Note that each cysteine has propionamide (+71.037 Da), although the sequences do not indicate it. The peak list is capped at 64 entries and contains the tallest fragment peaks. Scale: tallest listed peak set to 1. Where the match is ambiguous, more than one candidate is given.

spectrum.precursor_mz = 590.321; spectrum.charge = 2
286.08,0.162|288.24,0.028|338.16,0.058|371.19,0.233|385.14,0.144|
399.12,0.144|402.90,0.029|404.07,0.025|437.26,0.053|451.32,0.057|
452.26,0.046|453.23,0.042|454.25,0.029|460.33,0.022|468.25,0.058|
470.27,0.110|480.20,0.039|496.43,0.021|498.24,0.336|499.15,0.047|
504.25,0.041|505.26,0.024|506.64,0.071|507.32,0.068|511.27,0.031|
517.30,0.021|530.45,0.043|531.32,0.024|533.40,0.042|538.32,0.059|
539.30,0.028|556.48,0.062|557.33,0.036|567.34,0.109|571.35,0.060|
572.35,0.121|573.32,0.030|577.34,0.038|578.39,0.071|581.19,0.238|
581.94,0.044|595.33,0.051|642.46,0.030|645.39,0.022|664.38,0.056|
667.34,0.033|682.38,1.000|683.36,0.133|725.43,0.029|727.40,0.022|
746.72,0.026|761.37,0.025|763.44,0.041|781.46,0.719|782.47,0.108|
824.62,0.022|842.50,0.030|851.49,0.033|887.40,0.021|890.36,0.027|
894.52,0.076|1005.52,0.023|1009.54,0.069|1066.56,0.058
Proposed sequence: IGDIVSGTVYR
Estimated confidence: very high, 99%
Next best: none found
Bond coverage: 10 of 10
Measured neutral mass: 1178.627 Da
Order taken from the database: none
Annotated peaks: y6 682.38, y7 781.46, b5 498.24, prec-H2O^2 581.19, a4 371.19, b3 286.08, b4 399.12, y6 M+1 683.36, a5 470.27, b6-H2O 567.34, y7 M+1 782.47, y8 894.52, y5-NH3 578.39, y9 1009.54, y4 538.32, y10 1066.56, y2 338.16, y6-H2O 664.38, y3 437.26, y5 595.33, b5 M+1 499.15, y7-H2O 763.44, b5-H2O 480.20, y5-H2O 577.34, b7 642.46, b9 842.50, b8-H2O 725.43, y4 M+1 539.30, b10 1005.52

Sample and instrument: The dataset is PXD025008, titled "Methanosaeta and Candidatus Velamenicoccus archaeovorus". Conditions of this sample: run type: fraction series; organism: Methanosaeta and Candidatus Velamenicoccus archaeovorus (enrichment culture); material: cells; medium: methanogenic medium with limonene as carbon source; extract: 10 000 S pellet (10kS cells); fraction: gel slice 04. Protein digestion was performed with trypsin. Acquired on LTQ Orbitrap Velos with CID. Low-resolution MS/MS; allow 0.5 m/z on fragment masses.